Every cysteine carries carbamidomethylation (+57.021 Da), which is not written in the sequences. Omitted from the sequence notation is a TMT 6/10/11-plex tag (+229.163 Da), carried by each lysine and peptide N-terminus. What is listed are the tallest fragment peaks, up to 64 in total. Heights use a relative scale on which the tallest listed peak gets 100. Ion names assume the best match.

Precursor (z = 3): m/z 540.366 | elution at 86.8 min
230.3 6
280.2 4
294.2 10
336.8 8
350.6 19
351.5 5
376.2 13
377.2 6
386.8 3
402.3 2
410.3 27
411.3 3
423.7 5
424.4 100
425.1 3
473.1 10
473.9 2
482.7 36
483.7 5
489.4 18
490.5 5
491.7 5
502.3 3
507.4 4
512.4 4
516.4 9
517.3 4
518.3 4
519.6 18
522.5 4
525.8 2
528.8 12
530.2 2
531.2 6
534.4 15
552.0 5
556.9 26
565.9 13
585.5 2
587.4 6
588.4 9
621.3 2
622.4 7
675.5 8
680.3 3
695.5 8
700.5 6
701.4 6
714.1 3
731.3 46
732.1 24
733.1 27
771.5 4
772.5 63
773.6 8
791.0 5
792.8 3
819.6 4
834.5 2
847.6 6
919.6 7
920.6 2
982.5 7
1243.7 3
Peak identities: 424.4 [b3²⁺] | 772.5 [y5] | 556.9 [b6-H2O²⁺] | 350.6 [b2²⁺] | 489.4 [y2] | 534.4 [precursor-H2O³⁺] | 376.2 [y1] | 565.9 [b6²⁺] | 294.2 [b1²⁺] | 473.1 [b4²⁺] | 516.4 [b5²⁺] | 588.4 [y3] | 773.6 [y5 isotope] | 675.5 [y4] | 919.6 [y6] | 622.4 [b7²⁺] | 587.4 [b1] | 700.5 [b2] | 847.6 [b3] | 490.5 [y2 isotope] | 819.6 [a3] | 386.8 [y5²⁺] | 1243.7 [b7] | 920.6 [y6 isotope]
Sequences that fit:
1. KIFPSVIK - very strong, 99%
Modifications: only the fixed ones
Formula: C70[13C]12H138N13[15N]3O16
Calculated monoisotopic mass: 1618.0790 Da
Share of listed intensity explained: 53%
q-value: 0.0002
Protein: E3 ubiquitin-protein ligase UBR1 (UBR1, Q8IWV7)
Protein's organism: Homo sapiens
Order not fixed by the main ion series: none

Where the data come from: The sample was prepared from Homo sapiens. The sample: fraction: 17. Protein digestion was performed with trypsin. Acquisition: CID on Orbitrap Fusion Lumos. Fragment tolerance: 0.5 m/z.